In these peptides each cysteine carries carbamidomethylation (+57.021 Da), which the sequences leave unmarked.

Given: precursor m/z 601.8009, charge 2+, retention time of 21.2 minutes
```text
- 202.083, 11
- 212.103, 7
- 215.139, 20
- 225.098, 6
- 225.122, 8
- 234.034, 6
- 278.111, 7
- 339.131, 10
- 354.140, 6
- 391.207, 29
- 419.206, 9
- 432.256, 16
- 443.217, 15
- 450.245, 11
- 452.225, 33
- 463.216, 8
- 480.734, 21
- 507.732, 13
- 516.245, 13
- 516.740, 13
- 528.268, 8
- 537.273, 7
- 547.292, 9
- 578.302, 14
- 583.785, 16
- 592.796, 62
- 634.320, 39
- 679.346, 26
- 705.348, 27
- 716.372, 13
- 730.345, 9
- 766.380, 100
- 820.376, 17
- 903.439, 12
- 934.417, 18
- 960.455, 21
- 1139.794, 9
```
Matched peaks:
- 450.245: y3 +QFR
- 578.302: y4 +Q
- 679.346: y5 +T
- 766.380: y6 +S
- 903.439: y7 +H
- 452.225: y7^2
- 960.455: y8 +G
- 480.734: y8^2
- 537.273: y9^2 +L
- 443.217: y7-18^2
- 528.268: y9-18^2
- 225.122: b2-18
- 419.206: b4-18
- 215.139: a2
- 592.796: precursor-18^2
- 225.098: int HS
Possible sequences: {"ELGHSTQQFR": "99%"}
Modifications: none
Molecular formula: C51H79N17O17
Share of listed intensity explained: 56%
Cleavages seen: 7 of 9
Protein: Breast cancer anti-estrogen resistance protein 1 (BCAR1, P56945)
Species: Homo sapiens
Order not shown by the fragments: Q8-R10

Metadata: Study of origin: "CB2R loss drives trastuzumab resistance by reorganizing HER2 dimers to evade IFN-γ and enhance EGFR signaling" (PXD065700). Source organism: Homo sapiens. The sample: strain: HEK293T; material: cells; genotype: wild type. Digested with trypsin. Acquisition: HCD on Q Exactive.